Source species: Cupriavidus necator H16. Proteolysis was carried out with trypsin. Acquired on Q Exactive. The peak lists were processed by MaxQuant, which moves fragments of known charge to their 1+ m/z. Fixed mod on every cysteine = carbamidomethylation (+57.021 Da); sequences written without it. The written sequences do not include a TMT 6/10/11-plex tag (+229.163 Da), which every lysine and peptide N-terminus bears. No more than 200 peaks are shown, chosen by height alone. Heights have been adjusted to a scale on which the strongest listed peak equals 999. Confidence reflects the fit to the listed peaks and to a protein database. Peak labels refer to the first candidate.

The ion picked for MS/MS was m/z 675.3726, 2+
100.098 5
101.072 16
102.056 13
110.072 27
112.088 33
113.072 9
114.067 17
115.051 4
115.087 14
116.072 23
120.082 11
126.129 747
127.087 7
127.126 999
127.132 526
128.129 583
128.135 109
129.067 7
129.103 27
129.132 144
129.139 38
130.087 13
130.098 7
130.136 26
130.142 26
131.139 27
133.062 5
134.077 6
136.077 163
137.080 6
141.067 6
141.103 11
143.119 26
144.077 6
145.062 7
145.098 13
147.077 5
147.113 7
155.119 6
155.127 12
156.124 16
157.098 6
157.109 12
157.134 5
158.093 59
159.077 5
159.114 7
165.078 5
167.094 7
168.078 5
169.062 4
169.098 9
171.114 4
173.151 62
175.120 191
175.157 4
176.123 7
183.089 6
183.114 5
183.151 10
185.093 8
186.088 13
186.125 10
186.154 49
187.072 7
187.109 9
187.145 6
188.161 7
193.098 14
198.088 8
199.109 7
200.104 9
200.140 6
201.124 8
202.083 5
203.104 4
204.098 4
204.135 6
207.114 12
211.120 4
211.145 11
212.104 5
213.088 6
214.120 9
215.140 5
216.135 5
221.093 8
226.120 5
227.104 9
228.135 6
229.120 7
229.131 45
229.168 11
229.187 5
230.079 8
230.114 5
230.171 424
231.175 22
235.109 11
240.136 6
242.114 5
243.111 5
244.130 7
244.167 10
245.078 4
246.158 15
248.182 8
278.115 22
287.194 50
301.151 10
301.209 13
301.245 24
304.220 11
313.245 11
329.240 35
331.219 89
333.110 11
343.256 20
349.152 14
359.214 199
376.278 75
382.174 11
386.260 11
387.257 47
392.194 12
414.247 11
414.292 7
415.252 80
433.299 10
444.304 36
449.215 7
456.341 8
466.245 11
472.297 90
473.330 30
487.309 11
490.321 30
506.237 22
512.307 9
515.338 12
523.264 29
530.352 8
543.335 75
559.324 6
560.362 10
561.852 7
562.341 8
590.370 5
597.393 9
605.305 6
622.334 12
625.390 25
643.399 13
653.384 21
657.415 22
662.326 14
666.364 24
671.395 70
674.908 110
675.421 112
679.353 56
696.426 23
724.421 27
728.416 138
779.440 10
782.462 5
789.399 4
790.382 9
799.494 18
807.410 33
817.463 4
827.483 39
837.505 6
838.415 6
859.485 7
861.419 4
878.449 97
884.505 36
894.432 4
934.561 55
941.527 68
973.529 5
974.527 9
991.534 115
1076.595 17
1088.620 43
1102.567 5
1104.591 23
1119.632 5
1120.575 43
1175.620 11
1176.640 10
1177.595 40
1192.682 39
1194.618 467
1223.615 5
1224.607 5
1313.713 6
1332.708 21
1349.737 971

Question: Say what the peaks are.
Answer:
175.120	y1 +R
246.158	y2 +A
466.245	y4 +GY
523.264	y5 +G
622.334	y6 +V
679.353	y7 +G
807.410	y8 +Q
878.449	y9 +A
991.534	y10 +I
359.214	b1 +E
472.297	b2 +I
543.335	b3 +A
671.395	b4 +Q
728.416	b5 +G
827.483	b6 +V
884.505	b7 +G
941.527	b8 +G
1104.591	b9 +Y
1175.620	b10 +A
157.109	y1-18
158.093	y1-17
229.131	y2-17
392.194	y3-17
449.215	y4-17
506.237	y5-17
605.305	y6-17
662.326	y7-17
790.382	y8-17
861.419	y9-17
653.384	b4-18
331.219	a1
444.304	a2
515.338	a3
643.399	a4
799.494	a6
1076.595	a9
666.364	prec-18(2+)
1349.737	prec
214.120	internal GVG
278.115	internal GGY
349.152	internal GGYA
101.072	immonium Q
102.056	immonium E
112.088	immonium R-17
136.077	immonium Y
230.171	cleaved tag
126.129	tag reporter
127.126	tag reporter
127.132	tag reporter
128.129	tag reporter
128.135	tag reporter
129.132	tag reporter
129.139	tag reporter
130.136	tag reporter
130.142	tag reporter
131.139	tag reporter
137.080	immonium Y iso1
176.123	y1 iso1
231.175	cleaved tag iso1

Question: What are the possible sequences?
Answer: EIAQGVGGYAR
Confidence in the match: very high

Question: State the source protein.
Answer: NAD(P) transhydrogenase subunit alpha part 1 (pntAa3, Q0K718), residues 222 to 232 (shared; other genes: 2).